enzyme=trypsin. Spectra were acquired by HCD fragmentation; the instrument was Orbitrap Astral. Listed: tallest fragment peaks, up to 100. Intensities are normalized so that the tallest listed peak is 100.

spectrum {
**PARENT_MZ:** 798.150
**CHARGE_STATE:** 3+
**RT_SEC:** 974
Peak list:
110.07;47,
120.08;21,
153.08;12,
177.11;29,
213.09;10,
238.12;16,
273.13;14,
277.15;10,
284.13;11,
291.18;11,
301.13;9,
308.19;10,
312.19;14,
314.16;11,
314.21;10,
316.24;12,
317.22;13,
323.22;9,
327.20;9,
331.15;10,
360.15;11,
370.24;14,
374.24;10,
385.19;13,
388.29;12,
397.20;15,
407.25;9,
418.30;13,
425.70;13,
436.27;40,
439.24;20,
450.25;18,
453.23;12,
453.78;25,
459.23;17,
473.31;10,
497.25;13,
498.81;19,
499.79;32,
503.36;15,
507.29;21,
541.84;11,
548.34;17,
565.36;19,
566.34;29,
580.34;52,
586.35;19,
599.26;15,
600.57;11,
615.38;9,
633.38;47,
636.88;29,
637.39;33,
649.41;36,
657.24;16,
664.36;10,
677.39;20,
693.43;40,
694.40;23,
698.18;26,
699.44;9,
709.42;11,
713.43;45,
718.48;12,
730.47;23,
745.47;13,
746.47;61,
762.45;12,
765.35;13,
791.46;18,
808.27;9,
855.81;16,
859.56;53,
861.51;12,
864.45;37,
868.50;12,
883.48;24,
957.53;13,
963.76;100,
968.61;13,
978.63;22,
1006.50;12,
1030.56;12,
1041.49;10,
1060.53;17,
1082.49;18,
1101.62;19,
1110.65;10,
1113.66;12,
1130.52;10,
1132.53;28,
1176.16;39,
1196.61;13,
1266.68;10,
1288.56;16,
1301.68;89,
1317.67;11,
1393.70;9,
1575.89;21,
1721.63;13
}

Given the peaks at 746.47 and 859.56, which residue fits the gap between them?
The interval measures 113.09 and matches leucine or isoleucine (L/I), residue mass 113.08.

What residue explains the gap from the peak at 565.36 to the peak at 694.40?
The separation is 129.04, consistent with glutamate (E) at residue mass 129.04.

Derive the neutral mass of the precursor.
2391.428 Da, found by subtracting 1.00728 from the m/z and multiplying the difference by 3.

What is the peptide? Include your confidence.
[TMTpro]-NITLLHYLITIVENK[TMTpro]
Match probability: 98%

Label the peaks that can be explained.
565.36 y2; 694.40 y3; 453.78 y5^2+; 633.38 b3; 746.47 b4; 859.56 b5; 498.81 b6^2+; 580.34 b7^2+; 636.88 b8^2+; 693.43 b9^2+; 548.34 y2-17; 677.39 y3-17; 615.38 b3-18; 110.07 imm. H; 637.39 b8^2+ iso1

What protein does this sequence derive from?
Disheveled-associated activator of morphogenesis 1 (DAAM1, Q9Y4D1), residues 853 to 867.

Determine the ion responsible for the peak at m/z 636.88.
The annotation at m/z 636.88 is b8^2+, which stands for the first 8 residues (NITLLHYL), charge 2+.

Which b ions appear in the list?
b3, b4, b5, b6, b7, b8 and b9.

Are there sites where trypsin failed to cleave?
No missed sites.